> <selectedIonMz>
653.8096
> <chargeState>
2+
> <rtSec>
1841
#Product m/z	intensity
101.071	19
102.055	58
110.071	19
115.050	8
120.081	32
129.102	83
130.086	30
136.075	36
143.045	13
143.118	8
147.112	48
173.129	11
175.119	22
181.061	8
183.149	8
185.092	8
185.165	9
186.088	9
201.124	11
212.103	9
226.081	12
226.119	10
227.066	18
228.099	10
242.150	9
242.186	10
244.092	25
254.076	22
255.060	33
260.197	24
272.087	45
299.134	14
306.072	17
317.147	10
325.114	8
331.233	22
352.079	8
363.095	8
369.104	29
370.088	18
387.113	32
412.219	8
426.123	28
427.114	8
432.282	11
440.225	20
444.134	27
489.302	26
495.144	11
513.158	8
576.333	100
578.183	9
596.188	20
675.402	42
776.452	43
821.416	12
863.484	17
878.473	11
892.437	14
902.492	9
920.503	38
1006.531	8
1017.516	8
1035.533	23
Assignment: [Formyl]-NEDGSTVSGTALK [40%]; anything else [60%]
Fragment annotation: {"102.055": "E immonium", "115.050": "a1+", "129.102": "y1-H2O+", "130.086": "y1-NH3+", "143.045": "b1+", "147.112": "y1+", "173.129": "internal TV-CO", "201.124": "internal TV", "242.186": "y2-H2O+", "244.092": "a2+", "254.076": "b2-H2O+", "255.060": "b2-NH3+", "260.197": "y2+", "272.087": "b2+", "317.147": "internal SGTA", "331.233": "y3+", "369.104": "b3-H2O+", "370.088": "b3-NH3+", "387.113": "b3+", "426.123": "b4-H2O+", "432.282": "y4+", "444.134": "b4+", "489.302": "y5+", "513.158": "b5-H2O+", "576.333": "y6+", "675.402": "y7+", "776.452": "y8+", "863.484": "y9+", "902.492": "y10-H2O+", "920.503": "y10+", "1017.516": "y11-H2O+", "1035.533": "y11+"}

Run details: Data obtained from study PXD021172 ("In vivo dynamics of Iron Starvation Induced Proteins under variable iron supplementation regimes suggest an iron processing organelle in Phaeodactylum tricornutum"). Sample: Phaeodactylum tricornutum. Experimental condition: material: cells. Digested with trypsin. The experiment used Q Exactive Plus as its mass spectrometer.